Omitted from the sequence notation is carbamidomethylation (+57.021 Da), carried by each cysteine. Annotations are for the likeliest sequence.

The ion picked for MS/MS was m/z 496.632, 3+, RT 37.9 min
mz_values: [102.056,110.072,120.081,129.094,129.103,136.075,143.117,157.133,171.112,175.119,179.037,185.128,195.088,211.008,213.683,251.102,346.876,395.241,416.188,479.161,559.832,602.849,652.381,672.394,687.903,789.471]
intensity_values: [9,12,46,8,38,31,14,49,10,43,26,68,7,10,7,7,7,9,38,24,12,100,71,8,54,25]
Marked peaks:
- y11++, 602.85
- y12++, 652.38
- b2, 185.13
- y13++, 687.90
- a2, 157.13
- y1, 175.12
- y7, 789.47
- internal AV-CO, 143.12
- immonium H, 110.07
- internal AV, 171.11
- y7++, 395.24
Interpretation: IAVSATRPPAVLHR
Estimated confidence: 90%
Alternative assignments: nothing close
Modified residues: none | Formula: C66H114N22O17 | Share of listed intensity explained: 62% | Bonds covered: 5 of 13 | Measured neutral mass: 1486.874 Da | Stretches of unproven order: S4-R7, P8-H13

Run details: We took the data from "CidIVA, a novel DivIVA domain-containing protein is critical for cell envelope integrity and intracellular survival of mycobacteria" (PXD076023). Sample details: organism: Mycobacterium smegmatis; material: cell lysate immunoprecipitate; treatment: anti-FLAG pull-down; time: 12 h growth. Protease used: trypsin. Spectra were recorded on orbitrap using HCD fragmentation.